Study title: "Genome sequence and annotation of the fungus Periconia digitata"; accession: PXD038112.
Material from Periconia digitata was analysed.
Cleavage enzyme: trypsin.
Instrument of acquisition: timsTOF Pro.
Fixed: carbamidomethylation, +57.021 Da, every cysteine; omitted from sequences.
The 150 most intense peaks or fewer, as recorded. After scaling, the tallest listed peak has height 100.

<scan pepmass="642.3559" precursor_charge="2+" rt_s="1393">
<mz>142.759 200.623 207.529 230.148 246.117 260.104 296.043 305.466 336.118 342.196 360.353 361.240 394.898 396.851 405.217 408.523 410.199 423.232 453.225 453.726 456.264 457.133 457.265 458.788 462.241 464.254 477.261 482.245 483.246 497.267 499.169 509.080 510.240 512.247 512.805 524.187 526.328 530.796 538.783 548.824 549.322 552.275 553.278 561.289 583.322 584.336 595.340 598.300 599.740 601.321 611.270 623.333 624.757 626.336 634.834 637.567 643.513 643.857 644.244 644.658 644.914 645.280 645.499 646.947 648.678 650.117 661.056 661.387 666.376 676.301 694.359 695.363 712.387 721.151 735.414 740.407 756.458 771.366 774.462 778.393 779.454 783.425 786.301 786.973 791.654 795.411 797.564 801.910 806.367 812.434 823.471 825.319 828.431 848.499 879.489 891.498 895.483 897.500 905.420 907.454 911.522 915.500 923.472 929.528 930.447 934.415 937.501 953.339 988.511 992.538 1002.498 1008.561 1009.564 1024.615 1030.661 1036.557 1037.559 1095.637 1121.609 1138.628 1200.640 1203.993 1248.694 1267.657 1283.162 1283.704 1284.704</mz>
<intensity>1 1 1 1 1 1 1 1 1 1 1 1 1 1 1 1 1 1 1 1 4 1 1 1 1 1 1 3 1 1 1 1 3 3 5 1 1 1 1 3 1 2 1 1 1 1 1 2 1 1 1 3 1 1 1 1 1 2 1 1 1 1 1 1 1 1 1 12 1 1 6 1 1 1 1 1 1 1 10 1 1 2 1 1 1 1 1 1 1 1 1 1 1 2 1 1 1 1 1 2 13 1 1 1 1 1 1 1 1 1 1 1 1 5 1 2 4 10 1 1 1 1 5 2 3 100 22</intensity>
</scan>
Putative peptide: GMALHIATQLTK
ID confidence: 0.99
Chemical formula: C56H98N16O16S
Monoisotopic mass: 1282.7067 Da
Explained intensity: 70%
Bond coverage: 9 of 11
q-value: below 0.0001
Protein: NEDD8-activating enzyme E1 regulatory subunit (PDIGIT_LOCUS5538, A0A9W4UA82)
Protein positions: 477-488
Peaks accounted for:
361.240: y3
661.387: y6
774.462: y7
911.522: y8
456.264: y8++
1024.615: y9
512.805: y9++
1095.637: y10
260.104: b3
510.240: b5
623.333: b6
694.359: b7
795.411: b8
923.472: b9
462.241: b9++
1036.557: b10
230.148: y2-H2O
756.458: y7-H2O
453.225: b9-H2O++
453.726: b9-NH3++
1008.561: a10
1283.704: prec
423.232: int. HIAT
695.363: b7 iso1
1009.564: a10 iso1
1284.704: prec iso1